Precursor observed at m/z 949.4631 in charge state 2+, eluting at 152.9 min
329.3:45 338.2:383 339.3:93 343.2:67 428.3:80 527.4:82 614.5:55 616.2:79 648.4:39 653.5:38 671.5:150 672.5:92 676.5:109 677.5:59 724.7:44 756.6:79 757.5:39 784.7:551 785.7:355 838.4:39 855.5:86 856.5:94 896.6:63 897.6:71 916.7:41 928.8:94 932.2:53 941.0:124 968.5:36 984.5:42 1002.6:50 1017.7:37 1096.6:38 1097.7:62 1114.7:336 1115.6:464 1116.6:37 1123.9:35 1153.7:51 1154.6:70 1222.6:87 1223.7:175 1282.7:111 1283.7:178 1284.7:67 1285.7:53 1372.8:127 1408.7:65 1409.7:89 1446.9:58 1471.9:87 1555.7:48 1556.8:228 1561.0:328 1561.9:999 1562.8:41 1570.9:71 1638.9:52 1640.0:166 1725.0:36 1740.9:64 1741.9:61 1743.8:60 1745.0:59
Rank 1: [TMT6plex]-LFGEGYSGLEYDYR 0.99
Explained intensity: 16%
Bonds covered: 7 of 13
Source protein: Amyloid protein-binding protein 2 (APPBP2, Q92624)
Stretches of unproven order: G3-E4, G5-Y6, S7-L9, Y11-D12, Y13-R14
Ions assigned: y2 at 338.2, y4 at 616.2, y8 at 1002.6, y10 at 1222.6, y12 at 1408.7, y13 at 1555.7, b1 at 343.2, b6 at 896.6, b9 at 1153.7, b10 at 1282.7, y8-H2O at 984.5, a4 at 648.4, b4 or y11 2+ at 676.5

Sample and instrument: Taxon: Homo sapiens. Cleaved with trypsin. The instrument in this experiment was Orbitrap Fusion Lumos; ions were fragmented by CID. The fragment scans are low resolution (about ±0.5 m/z).